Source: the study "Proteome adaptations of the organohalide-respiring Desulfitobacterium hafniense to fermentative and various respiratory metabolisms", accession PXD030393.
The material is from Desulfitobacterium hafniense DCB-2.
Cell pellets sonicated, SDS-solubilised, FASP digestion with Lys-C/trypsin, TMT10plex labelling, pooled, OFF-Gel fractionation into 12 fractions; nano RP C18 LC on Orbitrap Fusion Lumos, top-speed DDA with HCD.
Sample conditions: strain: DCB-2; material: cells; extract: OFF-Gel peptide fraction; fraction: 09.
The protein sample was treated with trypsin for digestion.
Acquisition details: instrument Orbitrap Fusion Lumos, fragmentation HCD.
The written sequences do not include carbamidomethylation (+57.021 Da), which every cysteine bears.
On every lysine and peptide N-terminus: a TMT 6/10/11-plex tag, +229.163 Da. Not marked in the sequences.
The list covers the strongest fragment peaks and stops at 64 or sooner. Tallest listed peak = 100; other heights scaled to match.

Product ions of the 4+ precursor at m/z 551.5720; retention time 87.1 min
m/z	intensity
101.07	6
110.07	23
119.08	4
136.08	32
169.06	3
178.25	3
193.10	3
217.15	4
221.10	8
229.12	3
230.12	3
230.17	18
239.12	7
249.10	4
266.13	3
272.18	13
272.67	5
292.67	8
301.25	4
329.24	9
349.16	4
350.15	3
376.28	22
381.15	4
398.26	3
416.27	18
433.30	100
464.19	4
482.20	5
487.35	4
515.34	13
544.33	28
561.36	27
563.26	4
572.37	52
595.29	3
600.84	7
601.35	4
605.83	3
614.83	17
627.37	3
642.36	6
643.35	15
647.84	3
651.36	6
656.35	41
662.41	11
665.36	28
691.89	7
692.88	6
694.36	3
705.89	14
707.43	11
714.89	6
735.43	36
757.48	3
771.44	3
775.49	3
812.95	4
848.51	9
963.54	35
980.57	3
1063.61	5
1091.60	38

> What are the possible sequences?
VSVGYLDQHTVLTQGK (confidence 99%)

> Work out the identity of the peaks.
376.28 [y1 +K], 433.30 [y2 +G], 217.15 [y2^2], 561.36 [y3 +Q], 662.41 [y4 +T], 775.49 [y5 +L], 329.24 [b1 +V], 416.27 [b2 +S], 515.34 [b3 +V], 572.37 [b4 +G], 735.43 [b5 +Y], 848.51 [b6 +L], 963.54 [b7 +D], 1091.60 [b8 +Q], 614.83 [b9^2 +H], 665.36 [b10^2 +T], 714.89 [b11^2 +V], 771.44 [b12^2 +L], 544.33 [y3-NH3], 272.67 [y3-NH3^2], 757.48 [y5-H2O], 398.26 [b2-H2O], 605.83 [b9-H2O^2], 656.35 [b10-H2O^2], 705.89 [b11-H2O^2], 812.95 [b13-H2O^2], 301.25 [a1], 487.35 [a3], 707.43 [a5], 1063.61 [a8], 221.10 [int(HT-H2O)], 229.12 [int(LD)], 230.12 [int(TQ)], 239.12 [int(HT)], 266.13 [int(QH)], 381.15 [int(DQH)], 482.20 [int(DQHT)], 101.07 [imm(Q)], 110.07 [imm(H)], 136.08 [imm(Y)], 230.17 [cleaved tag]

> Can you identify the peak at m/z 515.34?
m/z 515.34 is labelled b3, which refers to the first 3 residues (VSV), charge 1+.

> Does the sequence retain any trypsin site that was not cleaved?
It has none.

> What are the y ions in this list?
y1, y2, y3, y4 and y5.

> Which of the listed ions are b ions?
b1, b2, b3, b4, b5, b6, b7, b8, b9, b10, b11 and b12.